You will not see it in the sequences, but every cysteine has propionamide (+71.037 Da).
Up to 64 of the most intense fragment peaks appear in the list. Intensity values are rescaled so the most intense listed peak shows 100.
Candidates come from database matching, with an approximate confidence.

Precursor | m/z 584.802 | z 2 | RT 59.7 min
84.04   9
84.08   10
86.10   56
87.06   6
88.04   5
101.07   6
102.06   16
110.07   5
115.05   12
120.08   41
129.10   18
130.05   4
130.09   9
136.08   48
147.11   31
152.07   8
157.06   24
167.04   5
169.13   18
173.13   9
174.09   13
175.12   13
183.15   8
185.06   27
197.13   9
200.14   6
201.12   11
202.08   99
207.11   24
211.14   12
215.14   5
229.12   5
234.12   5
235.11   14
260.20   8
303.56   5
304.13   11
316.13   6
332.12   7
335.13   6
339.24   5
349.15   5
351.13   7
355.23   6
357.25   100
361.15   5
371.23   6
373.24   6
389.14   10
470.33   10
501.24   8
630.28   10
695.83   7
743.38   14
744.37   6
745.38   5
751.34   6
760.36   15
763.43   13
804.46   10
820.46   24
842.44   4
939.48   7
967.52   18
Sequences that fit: none found
Precursor neutral mass: 1167.589 Da

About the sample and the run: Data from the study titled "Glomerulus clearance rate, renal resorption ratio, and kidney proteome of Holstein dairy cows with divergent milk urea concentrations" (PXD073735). The specimen is from Bos taurus. The sample: strain: German Holstein; material: kidney cortex and medulla; medium: total mixed ration, 15% crude protein. Protease: trypsin. Instrument: Q Exactive HF.